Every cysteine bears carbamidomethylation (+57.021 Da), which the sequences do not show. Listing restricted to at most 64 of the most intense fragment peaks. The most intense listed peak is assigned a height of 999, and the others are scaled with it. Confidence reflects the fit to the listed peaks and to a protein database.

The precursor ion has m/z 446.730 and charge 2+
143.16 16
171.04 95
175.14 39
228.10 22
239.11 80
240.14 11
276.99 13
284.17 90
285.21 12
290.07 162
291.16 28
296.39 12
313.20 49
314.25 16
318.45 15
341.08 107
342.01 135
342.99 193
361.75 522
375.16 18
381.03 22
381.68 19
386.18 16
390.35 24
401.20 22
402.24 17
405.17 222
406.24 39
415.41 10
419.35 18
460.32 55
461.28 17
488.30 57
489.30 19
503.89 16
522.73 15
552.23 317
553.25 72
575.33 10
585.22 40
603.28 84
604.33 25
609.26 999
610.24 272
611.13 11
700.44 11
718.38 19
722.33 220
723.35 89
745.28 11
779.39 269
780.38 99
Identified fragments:
175.14 → y_1
290.07 → y_2
405.17 → y_3
552.23 → y_4
609.26 → y_5
722.33 → y_6
361.75 → y_6²⁺
779.39 → y_7
390.35 → y_7²⁺
171.04 → b_2
284.17 → b_3
341.08 → b_4
488.30 → b_5
603.28 → b_6
585.22 → b_6-H2O
313.20 → a_4
460.32 → a_5
406.24 → y_3 13C
489.30 → b_5 13C
553.25 → y_4 13C
604.33 → b_6 13C
610.24 → y_5 13C
723.35 → y_6 13C
780.38 → y_7 13C
Top candidate: LGIGFDDR, toss-up or LGLGFDDR, toss-up
I/L variants: identical fragment masses.
Measured neutral mass: 891.445 Da

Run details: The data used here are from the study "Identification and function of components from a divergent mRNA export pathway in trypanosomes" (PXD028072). The sample was prepared from Trypanosoma cruzi Dm28c. Recorded for this sample: strain: Dm28c; treatment: pull-down bait TcSub2. Protease: trypsin. Tandem mass spectra were obtained on LTQ Orbitrap XL ETD. Fragment tolerance: 0.5 m/z.